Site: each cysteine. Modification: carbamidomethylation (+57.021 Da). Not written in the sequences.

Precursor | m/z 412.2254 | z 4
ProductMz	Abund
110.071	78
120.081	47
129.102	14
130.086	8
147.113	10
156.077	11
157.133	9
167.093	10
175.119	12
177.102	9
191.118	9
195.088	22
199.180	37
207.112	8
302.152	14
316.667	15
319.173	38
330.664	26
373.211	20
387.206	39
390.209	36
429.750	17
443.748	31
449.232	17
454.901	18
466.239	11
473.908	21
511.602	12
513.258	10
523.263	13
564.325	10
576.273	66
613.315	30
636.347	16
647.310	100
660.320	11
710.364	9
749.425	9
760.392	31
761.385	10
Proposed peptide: LIGHSLGAHLAGEAGSR, confident, 99%
Monoisotopic mass: 1644.8696 Da; Precursor error: +1.8 ppm; Explained intensity: 66%; Cleavages seen: 13 of 16; Order not fixed by the main ion series: S5-L6, G7-A8, G15-S16
Interpreted peaks: y7 at 647.310, immonium H at 110.071, y6 at 576.273, y3 at 319.173, a2 at 199.180, y4 at 390.209, y8 at 760.392, b9 2+ at 443.748, y13 2+ at 613.315, GH internal at 195.088, y15 3+ at 473.908, y14 3+ at 454.901, y9 2+ at 449.232, y1 at 175.119, y16 3+ at 511.602, y11 2+ at 513.258, b12 2+ at 564.325, y8 isotope at 761.385, GH-CO internal at 167.093, y15 2+ at 710.364, b8 at 749.425

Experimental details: Sample details: run type: standard; material: synthetic tryptic peptide pool. Mass spectrometer Orbitrap Fusion ETD, fragmentation HCD. Origin: chemical peptide synthesis.